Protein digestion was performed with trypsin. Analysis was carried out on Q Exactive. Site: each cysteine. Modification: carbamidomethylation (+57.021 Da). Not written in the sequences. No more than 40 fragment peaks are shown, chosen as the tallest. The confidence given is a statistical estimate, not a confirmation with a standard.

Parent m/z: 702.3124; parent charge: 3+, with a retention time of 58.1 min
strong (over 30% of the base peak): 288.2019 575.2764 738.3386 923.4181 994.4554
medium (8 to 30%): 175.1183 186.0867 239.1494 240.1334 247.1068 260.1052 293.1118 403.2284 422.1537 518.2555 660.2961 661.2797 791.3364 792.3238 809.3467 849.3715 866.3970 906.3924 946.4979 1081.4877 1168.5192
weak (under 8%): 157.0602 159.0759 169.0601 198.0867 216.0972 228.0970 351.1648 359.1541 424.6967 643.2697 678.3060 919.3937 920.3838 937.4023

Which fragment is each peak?
175.1183 y1, 288.2019 y2, 403.2284 y3, 518.2555 y4, 575.2764 y5, 738.3386 y6, 866.3970 y7, 923.4181 y8, 994.4554 y9, 1081.4877 y10, 1168.5192 y11, 678.3060 b5, 809.3467 b6, 937.4023 b7, 849.3715 y7-NH3, 424.6967 y7-H2O²⁺, 906.3924 y8-NH3, 239.1494 b2-H2O, 240.1334 b2-NH3, 660.2961 b5-H2O, 661.2797 b5-NH3, 791.3364 b6-H2O, 792.3238 b6-NH3, 919.3937 b7-H2O, 920.3838 b7-NH3, 159.0759 internal SA, 186.0867 internal GQ, 198.0867 internal QS-H2O, 216.0972 internal QS, 260.1052 internal MQ, 293.1118 internal YE, 422.1537 internal YEE

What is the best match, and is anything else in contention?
{"QKYEEMQSSAGQYGDDLR": 0.99}

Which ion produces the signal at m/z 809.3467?
Assignment for m/z 809.3467: b6, i.e. the first 6 residues (QKYEEM), charge 1+.

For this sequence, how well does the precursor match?
theoretical_mz=702.3129; error=-0.7 ppm.